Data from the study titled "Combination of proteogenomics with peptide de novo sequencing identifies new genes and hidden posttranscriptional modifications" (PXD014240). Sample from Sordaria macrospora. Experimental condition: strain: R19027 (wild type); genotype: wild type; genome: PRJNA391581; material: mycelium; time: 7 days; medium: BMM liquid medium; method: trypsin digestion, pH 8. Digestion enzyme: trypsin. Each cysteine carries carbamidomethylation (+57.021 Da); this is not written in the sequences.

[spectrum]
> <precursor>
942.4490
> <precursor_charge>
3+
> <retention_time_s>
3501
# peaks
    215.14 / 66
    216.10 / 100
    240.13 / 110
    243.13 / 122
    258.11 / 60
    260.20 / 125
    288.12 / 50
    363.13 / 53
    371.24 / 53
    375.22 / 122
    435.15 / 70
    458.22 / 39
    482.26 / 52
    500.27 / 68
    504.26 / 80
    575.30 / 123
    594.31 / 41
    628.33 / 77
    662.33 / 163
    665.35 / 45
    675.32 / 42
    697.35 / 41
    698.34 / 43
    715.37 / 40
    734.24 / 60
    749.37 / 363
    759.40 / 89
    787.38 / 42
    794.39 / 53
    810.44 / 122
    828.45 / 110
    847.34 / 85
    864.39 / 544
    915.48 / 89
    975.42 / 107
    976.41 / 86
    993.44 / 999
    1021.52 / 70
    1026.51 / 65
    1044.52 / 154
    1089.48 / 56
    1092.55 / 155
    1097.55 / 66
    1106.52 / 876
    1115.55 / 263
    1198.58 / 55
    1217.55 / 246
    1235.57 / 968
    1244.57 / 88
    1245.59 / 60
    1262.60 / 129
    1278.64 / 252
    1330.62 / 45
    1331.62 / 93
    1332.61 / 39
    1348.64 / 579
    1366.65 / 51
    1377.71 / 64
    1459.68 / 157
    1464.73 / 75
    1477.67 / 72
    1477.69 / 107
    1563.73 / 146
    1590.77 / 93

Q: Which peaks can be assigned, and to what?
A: 993.44 [y9]; 1235.57 [y11]; 1106.52 [y10]; 1348.64 [y12]; 864.39 [y8]; 749.37 [y7]; 1115.55 [b10]; 1217.55 [y11-18]; 662.33 [y6]; 1459.68 [b13-18]; 1044.52 [b9]; 1563.73 [y14]; 1262.60 [b11]; 260.20 [y2]; 575.30 [y5]; 375.22 [y3]; 810.44 [b7-18]; 243.13 [internal-IE]; 240.13 [b2-18]; 828.45 [b7]; 975.42 [y9-18]; 1477.69 [b13]; 216.10 [internal-QS]; 1331.62 [b12-18]; 1590.77 [b14]; 915.48 [b8]; 1244.57 [b11-18]; 976.41 [y9-17]; 504.26 [y4]; 628.33 [b5]; 435.15 [internal-SEAM[Oxidation]]; 500.27 [b4]; 1097.55 [b10-18]; 215.14 [internal-IE-28]; 1026.51 [b9-18]; 1089.48 [y10-17]; 363.13 [internal-M[Oxidation]SQ]; 482.26 [b4-18]; 1330.62 [y12-18]; 698.34 [b6-17]; 675.32 [b12^2+]; 787.38 [b14-17^2+]; 697.35 [b6-18]; 715.37 [b6]; 1332.61 [b12-17]

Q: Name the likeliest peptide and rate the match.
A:
1. EKIEQSLSEAM[Oxidation]SQLEIEDSSAEDLK (confidence 99%)
Probable co-eluting peptide: AEGYSVWANLEASGTTTK, charge 2, m/z 942.95; its peaks: 258.11 [b3]; 594.31 [y6]; 794.39 [y8]; 1021.52 [y10]; 1092.55 [y11]; 1278.64 [y12]; 1377.71 [y13]; 1464.73 [y14]